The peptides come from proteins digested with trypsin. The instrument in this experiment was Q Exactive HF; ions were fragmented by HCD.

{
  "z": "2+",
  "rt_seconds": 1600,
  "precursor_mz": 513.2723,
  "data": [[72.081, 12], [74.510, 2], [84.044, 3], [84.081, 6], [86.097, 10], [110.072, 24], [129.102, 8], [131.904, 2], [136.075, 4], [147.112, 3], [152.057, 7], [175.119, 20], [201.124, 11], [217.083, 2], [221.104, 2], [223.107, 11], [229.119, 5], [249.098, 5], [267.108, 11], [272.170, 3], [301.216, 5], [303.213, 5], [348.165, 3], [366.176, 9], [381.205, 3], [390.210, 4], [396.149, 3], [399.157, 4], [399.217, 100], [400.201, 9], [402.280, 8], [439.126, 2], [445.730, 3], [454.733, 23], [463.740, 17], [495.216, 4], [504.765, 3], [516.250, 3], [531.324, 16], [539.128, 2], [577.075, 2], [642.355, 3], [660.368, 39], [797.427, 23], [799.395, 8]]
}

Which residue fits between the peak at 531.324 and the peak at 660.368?
With a residue mass of 129.043, glutamate (E) matches the gap of 129.044.

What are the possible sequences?
VEHEEVKR
P(correct): 99%

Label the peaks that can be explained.
y(1)+ 175.119; y(2)+ 303.213; y(3)+ 402.280; y(4)+ 531.324; y(5)+ 660.368; y(6)+ 797.427; y(6)++ 399.217; y(7)++ 463.740; b(2)+ 229.119; b(3)+ 366.176; b(4)+ 495.216; y(5)-H2O+ 642.355; y(6)-H2O++ 390.210; y(7)-H2O++ 454.733; b(3)-H2O+ 348.165; a(2)+ 201.124; p-NH3++ 504.765; int(EH-H2O) 249.098; int(EH) 267.108; int(EHE) 396.149; imm V 72.081; imm E-H2O 84.044; imm K-NH3 84.081; imm H 110.072

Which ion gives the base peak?
The identity of the m/z 399.217 peak is y(6)++: the last 6 residues (HEEVKR), charge 2+.